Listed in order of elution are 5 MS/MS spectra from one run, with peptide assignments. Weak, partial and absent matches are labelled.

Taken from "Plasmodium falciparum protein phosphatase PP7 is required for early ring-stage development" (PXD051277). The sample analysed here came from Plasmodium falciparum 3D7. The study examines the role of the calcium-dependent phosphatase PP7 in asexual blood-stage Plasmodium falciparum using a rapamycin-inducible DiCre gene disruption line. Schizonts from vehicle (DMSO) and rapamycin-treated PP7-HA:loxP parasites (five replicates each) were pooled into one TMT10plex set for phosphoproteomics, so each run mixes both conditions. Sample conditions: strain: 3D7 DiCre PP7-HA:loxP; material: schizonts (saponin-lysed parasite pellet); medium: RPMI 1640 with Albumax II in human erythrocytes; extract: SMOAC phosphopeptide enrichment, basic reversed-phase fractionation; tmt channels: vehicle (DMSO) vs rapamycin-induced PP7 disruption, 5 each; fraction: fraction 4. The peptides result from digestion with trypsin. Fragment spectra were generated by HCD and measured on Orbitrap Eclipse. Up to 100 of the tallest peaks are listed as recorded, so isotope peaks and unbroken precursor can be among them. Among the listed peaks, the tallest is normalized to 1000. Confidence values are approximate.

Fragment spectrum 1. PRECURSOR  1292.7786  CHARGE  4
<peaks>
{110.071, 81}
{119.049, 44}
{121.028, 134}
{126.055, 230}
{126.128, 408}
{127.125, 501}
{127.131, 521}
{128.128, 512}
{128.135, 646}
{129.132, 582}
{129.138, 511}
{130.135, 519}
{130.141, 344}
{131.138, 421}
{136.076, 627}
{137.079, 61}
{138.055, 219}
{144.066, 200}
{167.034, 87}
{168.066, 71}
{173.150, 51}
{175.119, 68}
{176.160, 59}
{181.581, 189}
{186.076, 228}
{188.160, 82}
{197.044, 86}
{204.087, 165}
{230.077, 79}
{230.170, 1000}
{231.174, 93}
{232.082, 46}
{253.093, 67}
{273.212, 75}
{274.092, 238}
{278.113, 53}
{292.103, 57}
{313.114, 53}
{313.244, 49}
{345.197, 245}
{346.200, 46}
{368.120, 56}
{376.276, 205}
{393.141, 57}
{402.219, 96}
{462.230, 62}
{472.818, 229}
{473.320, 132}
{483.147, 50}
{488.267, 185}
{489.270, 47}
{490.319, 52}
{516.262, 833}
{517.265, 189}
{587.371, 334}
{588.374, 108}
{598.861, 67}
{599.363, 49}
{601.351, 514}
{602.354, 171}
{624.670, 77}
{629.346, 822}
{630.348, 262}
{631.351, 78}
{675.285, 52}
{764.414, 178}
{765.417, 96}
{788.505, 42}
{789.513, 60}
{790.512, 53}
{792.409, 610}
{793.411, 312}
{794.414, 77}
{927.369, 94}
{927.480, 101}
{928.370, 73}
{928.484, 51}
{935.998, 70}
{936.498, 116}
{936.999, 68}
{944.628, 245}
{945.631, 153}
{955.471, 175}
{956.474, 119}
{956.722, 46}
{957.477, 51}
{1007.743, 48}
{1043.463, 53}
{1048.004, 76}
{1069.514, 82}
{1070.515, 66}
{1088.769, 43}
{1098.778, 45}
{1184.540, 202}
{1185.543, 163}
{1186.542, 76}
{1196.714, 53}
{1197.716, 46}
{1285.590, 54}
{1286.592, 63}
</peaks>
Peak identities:
y1 376.276
y2 490.319
y3 587.371
y4 944.628
y4²⁺ 472.818
y6 1196.714
y6²⁺ 598.861
b1 345.197
b2 402.219
b3 516.262
b4 629.346
b5 792.409
b6 955.471
b7 1069.514
b8 1184.540
b9 1285.590
y12-H3PO4²⁺ 935.998
a3 488.267
a4 601.351
a5 764.414
a6 927.480
int ND 230.077
int DH 253.093
int YN 278.113
int DHD 368.120
int YND 393.141
immonium H 110.071
immonium Y 136.076
cleaved tag 230.170
reporter ion 126.128
reporter ion 127.125
reporter ion 127.131
reporter ion 128.128
reporter ion 128.135
reporter ion 129.132
reporter ion 129.138
reporter ion 130.135
reporter ion 130.141
reporter ion 131.138
immonium Y 13C 137.079
cleaved tag 13C 231.174
b1 13C 346.200
y4²⁺ 13C 473.320
a3 13C 489.270
b3 13C 517.265
y3 13C 588.374
y6²⁺ 13C 599.363
a4 13C 602.354
b4 13C 630.348
b4 13C2 631.351
a5 13C 765.417
b5 13C 793.411
b5 13C2 794.414
a6 13C 928.484
y12-H3PO4²⁺ 13C 936.498
y12-H3PO4²⁺ 13C2 936.999
y4 13C 945.631
b6 13C 956.474
b6 13C2 957.477
b7 13C 1070.515
b8 13C 1185.543
b8 13C2 1186.542
y6 13C 1197.716
b9 13C 1286.592
Best candidate: (tmt)-DGNIYYNDTINDS(ph)S(ph)NDDYGEDEADDGYNS(ph)RDHDK(tmt)PNK(tmt) [speculative, 30%]; (tmt)-DGNIYYNDTINDS(ph)SNDDY(ph)GEDEADDGYNS(ph)RDHDK(tmt)PNK(tmt) [speculative, 20%]; (tmt)-DGNIYYNDTINDSS(ph)NDDY(ph)GEDEADDGYNS(ph)RDHDK(tmt)PNK(tmt) [speculative, 15%]

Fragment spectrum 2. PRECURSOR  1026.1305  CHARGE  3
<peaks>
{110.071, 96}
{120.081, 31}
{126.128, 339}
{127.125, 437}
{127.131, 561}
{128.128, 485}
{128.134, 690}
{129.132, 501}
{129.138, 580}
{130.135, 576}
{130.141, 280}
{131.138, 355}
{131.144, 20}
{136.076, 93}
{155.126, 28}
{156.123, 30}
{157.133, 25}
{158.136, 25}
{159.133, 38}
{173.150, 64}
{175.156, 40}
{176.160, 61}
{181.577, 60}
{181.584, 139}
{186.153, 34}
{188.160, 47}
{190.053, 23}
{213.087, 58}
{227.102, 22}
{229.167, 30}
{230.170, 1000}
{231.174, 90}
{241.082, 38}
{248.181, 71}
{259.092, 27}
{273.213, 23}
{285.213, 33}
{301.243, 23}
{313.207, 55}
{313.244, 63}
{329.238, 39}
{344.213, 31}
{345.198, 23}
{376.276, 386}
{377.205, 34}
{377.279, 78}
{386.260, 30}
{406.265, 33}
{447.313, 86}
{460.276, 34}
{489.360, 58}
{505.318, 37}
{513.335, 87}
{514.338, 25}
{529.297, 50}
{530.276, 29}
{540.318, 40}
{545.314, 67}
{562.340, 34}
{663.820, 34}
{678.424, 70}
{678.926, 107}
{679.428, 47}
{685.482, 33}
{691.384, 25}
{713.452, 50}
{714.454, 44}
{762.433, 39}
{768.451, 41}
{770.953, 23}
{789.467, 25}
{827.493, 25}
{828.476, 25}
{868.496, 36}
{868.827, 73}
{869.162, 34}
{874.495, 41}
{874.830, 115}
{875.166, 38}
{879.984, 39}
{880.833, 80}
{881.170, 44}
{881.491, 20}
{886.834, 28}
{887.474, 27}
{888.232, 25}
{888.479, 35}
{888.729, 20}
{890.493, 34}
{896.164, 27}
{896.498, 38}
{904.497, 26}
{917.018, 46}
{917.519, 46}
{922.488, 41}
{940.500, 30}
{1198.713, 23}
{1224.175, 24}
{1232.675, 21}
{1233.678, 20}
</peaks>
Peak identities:
y1 376.276
y2 513.335
y4 713.452
y5 828.476
y8²⁺ 678.424
b1 377.205
b2-CH4SO 460.276
immonium H 110.071
immonium F 120.081
cleaved tag 230.170
reporter ion 126.128
reporter ion 127.125
reporter ion 127.131
reporter ion 128.128
reporter ion 128.134
reporter ion 129.132
reporter ion 129.138
reporter ion 130.135
reporter ion 130.141
reporter ion 131.138
reporter ion 131.144
cleaved tag 13C 231.174
y1 13C 377.279
y2 13C 514.338
y8²⁺ 13C 678.926
y8²⁺ 13C2 679.428
y4 13C 714.454
Best candidate: (tmt)-M(ox)FS(ph)S(ph)S(ph)TS(ph)IISDGK(tmt)IDSIHK(tmt) [speculative, 10%]; (tmt)-M(ox)FS(ph)SS(ph)T(ph)S(ph)IISDGK(tmt)IDSIHK(tmt) [speculative, 5%]; (tmt)-M(ox)FS(ph)SS(ph)TS(ph)IIS(ph)DGK(tmt)IDSIHK(tmt) [speculative, 5%]; (tmt)-M(ox)FS(ph)S(ph)ST(ph)S(ph)IISDGK(tmt)IDSIHK(tmt) [speculative, 5%]

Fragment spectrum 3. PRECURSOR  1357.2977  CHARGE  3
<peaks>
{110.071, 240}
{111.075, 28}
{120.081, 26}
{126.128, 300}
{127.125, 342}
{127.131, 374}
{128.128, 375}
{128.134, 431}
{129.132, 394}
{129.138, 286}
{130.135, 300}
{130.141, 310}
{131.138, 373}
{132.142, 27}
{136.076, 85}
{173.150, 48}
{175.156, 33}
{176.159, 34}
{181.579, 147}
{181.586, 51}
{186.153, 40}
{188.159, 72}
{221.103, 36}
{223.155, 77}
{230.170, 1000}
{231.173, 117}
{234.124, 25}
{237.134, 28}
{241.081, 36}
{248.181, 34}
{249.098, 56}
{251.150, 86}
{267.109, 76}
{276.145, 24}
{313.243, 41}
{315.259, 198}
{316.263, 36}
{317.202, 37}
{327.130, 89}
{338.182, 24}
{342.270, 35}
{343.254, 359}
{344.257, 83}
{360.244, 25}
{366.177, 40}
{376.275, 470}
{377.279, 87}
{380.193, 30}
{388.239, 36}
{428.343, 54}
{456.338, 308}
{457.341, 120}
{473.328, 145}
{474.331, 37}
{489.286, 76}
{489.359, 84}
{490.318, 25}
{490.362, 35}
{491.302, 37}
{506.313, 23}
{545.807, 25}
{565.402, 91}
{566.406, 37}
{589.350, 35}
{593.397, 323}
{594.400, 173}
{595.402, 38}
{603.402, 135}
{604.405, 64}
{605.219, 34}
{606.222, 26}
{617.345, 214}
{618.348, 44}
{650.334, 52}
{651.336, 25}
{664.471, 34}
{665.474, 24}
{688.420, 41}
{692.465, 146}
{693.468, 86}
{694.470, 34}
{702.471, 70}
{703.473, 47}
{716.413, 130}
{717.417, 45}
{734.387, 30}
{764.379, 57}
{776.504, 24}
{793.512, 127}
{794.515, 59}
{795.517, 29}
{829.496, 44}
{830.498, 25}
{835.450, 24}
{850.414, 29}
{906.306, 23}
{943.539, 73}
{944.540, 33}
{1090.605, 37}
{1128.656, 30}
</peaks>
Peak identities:
y1 376.275
y2 489.359
y3 603.402
y4 702.471
b1 343.254
b2 456.338
b3 593.397
b4 692.465
b5 793.512
y9-H3PO4 1128.656
a1 315.259
a2 428.343
a3 565.402
a4 664.471
int IH-CO 223.155
int HV 237.134
int EH-H2O 249.098
int IH 251.150
int EH 267.109
int PND 327.130
int HVT 338.182
int VEH 366.177
int EHI 380.193
int PNDYD 605.219
immonium H 110.071
immonium Y 136.076
cleaved tag 230.170
reporter ion 126.128
reporter ion 127.125
reporter ion 127.131
reporter ion 128.128
reporter ion 128.134
reporter ion 129.132
reporter ion 129.138
reporter ion 130.135
reporter ion 130.141
reporter ion 131.138
immonium H 13C 111.075
reporter ion 13C 132.142
cleaved tag 13C 231.173
a1 13C 316.263
b1 13C 344.257
y1 13C 377.279
b2 13C 457.341
y2 13C 490.362
a3 13C 566.406
b3 13C 594.400
b3 13C2 595.402
y3 13C 604.405
int PNDYD 13C 606.222
a4 13C 665.474
b4 13C 693.468
b4 13C2 694.470
y4 13C 703.473
b5 13C 794.515
b5 13C2 795.517
Best candidate: (tmt)-IIHVTPNDYDEGDGYVEHIYS(ph)DGSNS(ph)VVNIK(tmt) at M+2 [speculative, 15%]; (tmt)-IIHVTPNDYDEGDGYVEHIYS(ph)DGS(ph)NSVVNIK(tmt) at M+2 [speculative, 15%]; (tmt)-IIHVTPNDYDEGDGYVEHIY(ph)SDGSNS(ph)VVNIK(tmt) at M+2 [speculative, 10%]; (tmt)-IIHVTPNDYDEGDGYVEHIY(ph)SDGS(ph)NSVVNIK(tmt) at M+2 [speculative, 10%]

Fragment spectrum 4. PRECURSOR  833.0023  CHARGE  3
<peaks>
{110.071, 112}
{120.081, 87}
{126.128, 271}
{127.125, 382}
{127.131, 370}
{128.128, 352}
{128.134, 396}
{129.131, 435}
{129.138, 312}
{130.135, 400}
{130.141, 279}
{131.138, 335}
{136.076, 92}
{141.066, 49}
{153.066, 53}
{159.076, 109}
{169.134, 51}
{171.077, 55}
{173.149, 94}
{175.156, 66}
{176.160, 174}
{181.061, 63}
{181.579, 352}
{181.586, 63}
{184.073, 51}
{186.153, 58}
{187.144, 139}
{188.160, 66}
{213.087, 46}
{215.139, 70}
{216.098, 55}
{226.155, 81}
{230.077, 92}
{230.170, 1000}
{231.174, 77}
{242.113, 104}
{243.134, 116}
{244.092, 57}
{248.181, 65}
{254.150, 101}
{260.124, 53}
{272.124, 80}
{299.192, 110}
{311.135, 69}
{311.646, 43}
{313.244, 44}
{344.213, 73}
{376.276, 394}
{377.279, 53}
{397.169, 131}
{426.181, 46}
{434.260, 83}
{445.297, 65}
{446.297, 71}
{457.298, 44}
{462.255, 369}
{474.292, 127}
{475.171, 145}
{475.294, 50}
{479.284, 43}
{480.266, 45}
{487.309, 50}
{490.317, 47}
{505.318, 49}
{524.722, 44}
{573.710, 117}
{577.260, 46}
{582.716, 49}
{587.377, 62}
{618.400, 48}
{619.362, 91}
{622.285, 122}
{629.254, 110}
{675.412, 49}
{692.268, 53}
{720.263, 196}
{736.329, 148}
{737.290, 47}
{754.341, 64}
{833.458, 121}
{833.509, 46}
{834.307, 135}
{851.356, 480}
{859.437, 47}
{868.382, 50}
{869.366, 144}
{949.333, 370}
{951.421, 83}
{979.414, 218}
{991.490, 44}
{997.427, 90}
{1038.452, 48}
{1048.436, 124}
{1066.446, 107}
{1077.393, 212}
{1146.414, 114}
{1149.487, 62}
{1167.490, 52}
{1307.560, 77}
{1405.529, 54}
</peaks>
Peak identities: none made
Best candidate: unknown

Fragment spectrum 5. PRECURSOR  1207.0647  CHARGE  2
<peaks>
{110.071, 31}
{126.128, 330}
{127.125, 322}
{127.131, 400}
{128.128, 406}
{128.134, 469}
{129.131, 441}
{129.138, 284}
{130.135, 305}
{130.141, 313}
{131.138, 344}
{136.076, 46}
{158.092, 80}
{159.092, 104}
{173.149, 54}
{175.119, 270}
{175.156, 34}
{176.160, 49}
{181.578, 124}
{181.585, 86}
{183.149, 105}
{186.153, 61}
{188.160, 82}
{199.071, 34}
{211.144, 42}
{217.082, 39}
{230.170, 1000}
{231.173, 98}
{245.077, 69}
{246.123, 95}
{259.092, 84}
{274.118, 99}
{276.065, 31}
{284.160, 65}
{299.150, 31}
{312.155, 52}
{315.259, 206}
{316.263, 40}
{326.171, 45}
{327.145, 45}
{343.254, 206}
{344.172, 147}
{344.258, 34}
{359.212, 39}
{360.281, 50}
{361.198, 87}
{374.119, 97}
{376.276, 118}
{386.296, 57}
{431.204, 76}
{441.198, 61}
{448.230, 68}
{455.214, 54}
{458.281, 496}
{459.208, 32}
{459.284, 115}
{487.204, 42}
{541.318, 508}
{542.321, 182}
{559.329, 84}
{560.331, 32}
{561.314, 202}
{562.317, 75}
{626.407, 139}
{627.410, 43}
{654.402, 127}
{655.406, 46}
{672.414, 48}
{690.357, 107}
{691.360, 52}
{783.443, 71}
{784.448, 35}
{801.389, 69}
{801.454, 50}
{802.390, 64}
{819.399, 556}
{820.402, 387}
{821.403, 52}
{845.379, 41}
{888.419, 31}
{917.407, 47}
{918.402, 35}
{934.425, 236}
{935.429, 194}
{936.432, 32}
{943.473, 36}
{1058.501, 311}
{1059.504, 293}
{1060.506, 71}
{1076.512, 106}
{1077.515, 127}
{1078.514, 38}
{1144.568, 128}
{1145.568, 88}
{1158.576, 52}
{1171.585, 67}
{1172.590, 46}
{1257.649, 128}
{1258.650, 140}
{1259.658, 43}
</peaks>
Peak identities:
y1 175.119
y2 361.198
y3 448.230
y4 561.314
y5 690.357
y6 819.399
b1 343.254
b2 458.281
y1-NH3 158.092
y2-NH3 344.172
y3-NH3 431.204
y6-H2O 801.389
b3-H3PO4 541.318
b4-H3PO4 654.402
b5-H3PO4 783.443
b6-H3PO4 943.473
b7-H3PO4 1058.501
b8-H3PO4 1171.585
a1 315.259
int IP-CO 183.149
int IP 211.144
int SW-CO 246.123
int EE 259.092
int SW 274.118
int C(cam)D 276.065
int DIP 326.171
int EELS 459.208
immonium W 159.092
cleaved tag 230.170
reporter ion 126.128
reporter ion 127.125
reporter ion 127.131
reporter ion 128.128
reporter ion 128.134
reporter ion 129.131
reporter ion 129.138
reporter ion 130.135
reporter ion 130.141
reporter ion 131.138
cleaved tag 13C 231.173
a1 13C 316.263
b1 13C 344.258
b2 13C 459.284
b3-H3PO4 13C 542.321
y4 13C 562.317
b4-H3PO4 13C 655.406
y5 13C 691.360
b5-H3PO4 13C 784.448
y6-H2O 13C 802.390
y6 13C 820.402
y6 13C2 821.403
b7-H3PO4 13C 1059.504
b7-H3PO4 13C2 1060.506
b8-H3PO4 13C 1172.590
Best candidate: (tmt)-LDT(ph)IEC(cam)DIPINEELSWR at M+1 [good, 85%]
Bonds covered: 8 of 16